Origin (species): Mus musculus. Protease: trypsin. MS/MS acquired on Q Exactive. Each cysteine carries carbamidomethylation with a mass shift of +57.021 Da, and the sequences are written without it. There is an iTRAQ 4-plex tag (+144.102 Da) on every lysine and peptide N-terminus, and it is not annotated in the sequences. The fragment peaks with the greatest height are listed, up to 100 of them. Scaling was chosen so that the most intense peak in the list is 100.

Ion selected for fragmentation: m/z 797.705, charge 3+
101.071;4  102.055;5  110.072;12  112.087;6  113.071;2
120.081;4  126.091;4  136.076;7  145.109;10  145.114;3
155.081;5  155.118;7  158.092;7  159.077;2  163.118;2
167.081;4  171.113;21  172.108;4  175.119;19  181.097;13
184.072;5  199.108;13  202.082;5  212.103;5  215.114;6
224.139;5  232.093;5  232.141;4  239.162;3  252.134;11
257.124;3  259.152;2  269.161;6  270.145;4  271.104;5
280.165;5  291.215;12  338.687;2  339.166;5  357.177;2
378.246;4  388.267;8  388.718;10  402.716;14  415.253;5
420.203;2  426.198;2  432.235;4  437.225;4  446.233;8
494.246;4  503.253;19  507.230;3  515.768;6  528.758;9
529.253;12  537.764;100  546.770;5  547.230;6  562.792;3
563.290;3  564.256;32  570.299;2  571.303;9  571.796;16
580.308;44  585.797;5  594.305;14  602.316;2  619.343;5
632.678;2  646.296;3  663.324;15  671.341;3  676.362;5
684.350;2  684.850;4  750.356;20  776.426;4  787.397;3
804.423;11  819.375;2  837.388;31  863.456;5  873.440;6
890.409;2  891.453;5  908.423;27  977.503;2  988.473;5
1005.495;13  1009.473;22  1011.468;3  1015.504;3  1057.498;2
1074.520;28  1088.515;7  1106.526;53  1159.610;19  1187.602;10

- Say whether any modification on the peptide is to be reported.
  Yes, it is modified: phosphorylation on S9.

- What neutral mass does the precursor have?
  2390.093 Da. Working: subtract the proton mass 1.00728 from the m/z, then multiply by 3.

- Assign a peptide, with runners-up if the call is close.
  #1 NRGFGQSNS(ph)LPTASSVGSGMGR | firm

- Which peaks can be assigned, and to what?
  y1 at 175.119, y2 at 232.141, y4 at 420.203, y5 at 507.230, y6 at 564.256, y7 at 663.324, y8 at 750.356, y9 at 837.388, y10 at 908.423, y11 at 1009.473, y12 at 1106.526, b1 at 259.152, b2 at 415.253, b4 at 619.343, b5 at 676.362, b5++ at 338.687, b6 at 804.423, b6++ at 402.716, b7 at 891.453, b7++ at 446.233, b8 at 1005.495, b8++ at 503.253, y1-NH3 at 158.092, y2-NH3 at 215.114, y6-NH3 at 547.230, y7-NH3 at 646.296, y9-H2O at 819.375, y10-H2O at 890.409, y12-H2O at 1088.515, b4-NH3 at 602.316, b6-NH3 at 787.397, b7-H2O at 873.440, b7-H2O++ at 437.225, b8-NH3 at 988.473, b8-H2O++ at 494.246, b9-H3PO4 at 1074.520, b9-H3PO4++ at 537.764, b10-H3PO4 at 1187.602, b10-H3PO4++ at 594.305, a6 at 776.426, a7 at 863.456, a8 at 977.503, internal AS at 159.077, internal PT-CO at 171.113, internal PT-H2O at 181.097, internal SN-H2O at 184.072, internal PT at 199.108, internal SN at 202.082, internal PTA-H2O at 252.134, internal PTA at 270.145, internal PTAS at 357.177, Imm-Q at 101.071, Imm-R-NH3 at 112.087, Imm-F at 120.081, whole tag at 145.109